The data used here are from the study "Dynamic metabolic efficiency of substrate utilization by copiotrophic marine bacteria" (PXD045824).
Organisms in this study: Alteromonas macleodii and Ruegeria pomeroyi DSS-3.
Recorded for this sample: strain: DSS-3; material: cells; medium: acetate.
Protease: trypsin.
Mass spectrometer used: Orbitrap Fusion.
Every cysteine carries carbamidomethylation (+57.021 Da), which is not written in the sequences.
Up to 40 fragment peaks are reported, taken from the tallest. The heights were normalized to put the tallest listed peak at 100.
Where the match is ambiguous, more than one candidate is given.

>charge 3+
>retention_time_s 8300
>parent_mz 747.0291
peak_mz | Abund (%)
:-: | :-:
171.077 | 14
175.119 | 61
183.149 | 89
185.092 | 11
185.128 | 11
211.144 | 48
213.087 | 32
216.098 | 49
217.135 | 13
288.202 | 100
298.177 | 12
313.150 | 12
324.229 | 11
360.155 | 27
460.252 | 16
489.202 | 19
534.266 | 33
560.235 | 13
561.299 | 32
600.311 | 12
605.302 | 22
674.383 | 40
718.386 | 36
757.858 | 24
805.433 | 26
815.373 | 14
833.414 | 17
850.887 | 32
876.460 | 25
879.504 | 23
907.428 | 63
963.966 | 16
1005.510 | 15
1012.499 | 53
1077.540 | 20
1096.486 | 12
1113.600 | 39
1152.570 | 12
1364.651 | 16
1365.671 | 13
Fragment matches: y1 at 175.119 | b2 at 216.098 | b3 at 313.150 | internal-PIL at 324.229 | internal-PFD at 360.155 | y4 at 534.266 | y5 at 605.302 | y6 at 718.386 | y13²⁺ at 815.373 | y7 at 833.414 | y14²⁺ at 850.887 | y15²⁺ at 907.428 | y16²⁺ at 963.966 | y17²⁺ at 1012.499 | y9 at 1077.540
First choice: TNPILADWQTPFDIAPFDR with a sodium ion in place of a proton (+21.982 Da); the site is not settled (0.90)
Protein match: Peptidyl-dipeptidase, putative (SPO0414, Q5LWC8)
Position in protein: 2-20
Species: Ruegeria pomeroyi